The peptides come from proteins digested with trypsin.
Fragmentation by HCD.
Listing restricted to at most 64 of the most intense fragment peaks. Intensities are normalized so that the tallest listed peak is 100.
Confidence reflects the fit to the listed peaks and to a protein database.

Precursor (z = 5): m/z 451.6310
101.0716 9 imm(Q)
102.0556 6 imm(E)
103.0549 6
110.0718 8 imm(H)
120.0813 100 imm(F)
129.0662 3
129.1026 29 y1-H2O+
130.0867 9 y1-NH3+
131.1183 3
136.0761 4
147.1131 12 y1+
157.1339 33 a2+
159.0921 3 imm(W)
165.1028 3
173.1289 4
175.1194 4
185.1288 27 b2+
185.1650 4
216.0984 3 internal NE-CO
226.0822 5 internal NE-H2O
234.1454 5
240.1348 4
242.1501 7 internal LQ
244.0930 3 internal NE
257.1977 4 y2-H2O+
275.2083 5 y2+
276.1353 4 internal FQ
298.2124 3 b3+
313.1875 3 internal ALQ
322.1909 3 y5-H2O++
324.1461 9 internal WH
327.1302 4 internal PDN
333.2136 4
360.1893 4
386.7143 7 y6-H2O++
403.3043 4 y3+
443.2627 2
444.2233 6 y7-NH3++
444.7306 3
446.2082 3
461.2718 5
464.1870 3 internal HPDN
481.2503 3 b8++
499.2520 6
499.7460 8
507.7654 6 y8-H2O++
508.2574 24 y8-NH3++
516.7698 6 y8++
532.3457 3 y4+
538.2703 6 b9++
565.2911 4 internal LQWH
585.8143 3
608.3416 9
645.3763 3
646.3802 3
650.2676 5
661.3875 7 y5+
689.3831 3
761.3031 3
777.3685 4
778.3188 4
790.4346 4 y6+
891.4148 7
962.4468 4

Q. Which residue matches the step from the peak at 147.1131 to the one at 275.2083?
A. The match is lysine (K): gap 128.0952, residue mass 128.0950.

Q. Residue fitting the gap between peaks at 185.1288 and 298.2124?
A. The gap equals 113.0836 and corresponds to leucine or isoleucine (L/I), which has a residue mass of 113.0841.

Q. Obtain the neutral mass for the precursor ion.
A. 2253.119 Da = 5 × (m/z − 1.00728).

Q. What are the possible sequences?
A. LALQWHPDNFQNEEEKKK
Confidence: 99%